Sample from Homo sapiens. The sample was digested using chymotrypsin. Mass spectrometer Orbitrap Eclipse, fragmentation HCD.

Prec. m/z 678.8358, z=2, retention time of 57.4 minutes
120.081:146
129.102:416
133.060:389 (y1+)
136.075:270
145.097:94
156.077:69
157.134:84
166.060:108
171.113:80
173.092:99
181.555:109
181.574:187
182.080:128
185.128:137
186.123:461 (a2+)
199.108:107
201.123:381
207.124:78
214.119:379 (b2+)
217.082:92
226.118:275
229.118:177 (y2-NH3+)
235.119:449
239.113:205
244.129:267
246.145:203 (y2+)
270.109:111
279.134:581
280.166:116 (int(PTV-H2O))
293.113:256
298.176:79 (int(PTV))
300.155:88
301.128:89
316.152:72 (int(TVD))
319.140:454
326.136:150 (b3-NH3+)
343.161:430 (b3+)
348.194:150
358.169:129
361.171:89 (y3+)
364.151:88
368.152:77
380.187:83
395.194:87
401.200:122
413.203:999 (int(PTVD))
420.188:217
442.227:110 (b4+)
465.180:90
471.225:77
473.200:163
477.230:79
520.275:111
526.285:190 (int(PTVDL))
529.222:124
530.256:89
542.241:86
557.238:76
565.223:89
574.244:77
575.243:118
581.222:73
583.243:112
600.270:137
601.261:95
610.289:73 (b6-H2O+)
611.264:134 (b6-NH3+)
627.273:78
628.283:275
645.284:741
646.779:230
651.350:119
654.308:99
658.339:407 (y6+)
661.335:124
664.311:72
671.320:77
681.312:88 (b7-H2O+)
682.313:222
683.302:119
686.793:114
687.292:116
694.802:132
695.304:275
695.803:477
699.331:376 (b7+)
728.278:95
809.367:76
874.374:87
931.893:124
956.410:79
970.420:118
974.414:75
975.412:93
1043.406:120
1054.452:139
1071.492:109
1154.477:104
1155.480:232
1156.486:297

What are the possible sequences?
  NVEVDAAPTVDLN (very high, 99%)

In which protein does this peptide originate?
Keratin, type I cuticular Ha1 (KRT31, Q15323), residues 210 to 222; number of other genes with the same peptide: 1.

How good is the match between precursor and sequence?
theoretical_mz=678.8357; error=+0.1 ppm.

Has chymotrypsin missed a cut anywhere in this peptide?
Uncut after L12; total 1.

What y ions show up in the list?
y1, y2, y3 and y6.